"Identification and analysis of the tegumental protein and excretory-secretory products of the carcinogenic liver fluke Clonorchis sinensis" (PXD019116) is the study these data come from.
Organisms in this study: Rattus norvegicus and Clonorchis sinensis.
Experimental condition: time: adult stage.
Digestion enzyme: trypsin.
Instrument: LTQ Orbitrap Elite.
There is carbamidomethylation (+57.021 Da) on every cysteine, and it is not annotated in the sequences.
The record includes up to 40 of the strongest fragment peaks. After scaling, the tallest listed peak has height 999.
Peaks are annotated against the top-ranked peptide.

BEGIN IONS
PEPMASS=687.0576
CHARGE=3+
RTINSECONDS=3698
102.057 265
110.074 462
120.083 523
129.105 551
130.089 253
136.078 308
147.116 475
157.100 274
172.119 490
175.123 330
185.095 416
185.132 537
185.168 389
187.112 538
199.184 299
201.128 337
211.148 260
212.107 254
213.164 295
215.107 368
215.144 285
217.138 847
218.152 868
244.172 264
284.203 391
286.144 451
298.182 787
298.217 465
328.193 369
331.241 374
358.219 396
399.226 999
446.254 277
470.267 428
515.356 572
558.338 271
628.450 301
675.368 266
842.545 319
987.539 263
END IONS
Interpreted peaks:
m/z 102.057: E immonium
m/z 120.083: F immonium
m/z 129.105: y1-H2O
m/z 130.089: y1-NH3
m/z 147.116: y1
m/z 157.100: a2
m/z 185.095: b2
m/z 201.128: y2-NH3
m/z 218.152: y2
m/z 284.203: internal-VLA
m/z 286.144: internal-DVA
m/z 298.182: b3
m/z 298.217: internal-LAL
m/z 328.193: internal-DVL
m/z 331.241: y3
m/z 358.219: internal-PIF
m/z 515.356: y5
m/z 558.338: b5
m/z 628.450: y6
m/z 842.545: y8
Putative peptide: SPIFLGSTEDVADVLALIAK
ID confidence: good
PTMs: none; Formula: C94H155N21O30; Calculated monoisotopic mass: 2058.1249 Da; Precursor error: +12.7 ppm; Share of listed intensity explained: 51%; Protein: Fructose-1,6-bisphosphatase (CSKR_102723, A0A8T1LTZ9); Position in protein: 324-343; Taxon: Clonorchis sinensis; Precursor neutral mass: 2058.151 Da; Order taken from the database: S1-P2, F4-L5, G6-A12, D13-V14, A16-L17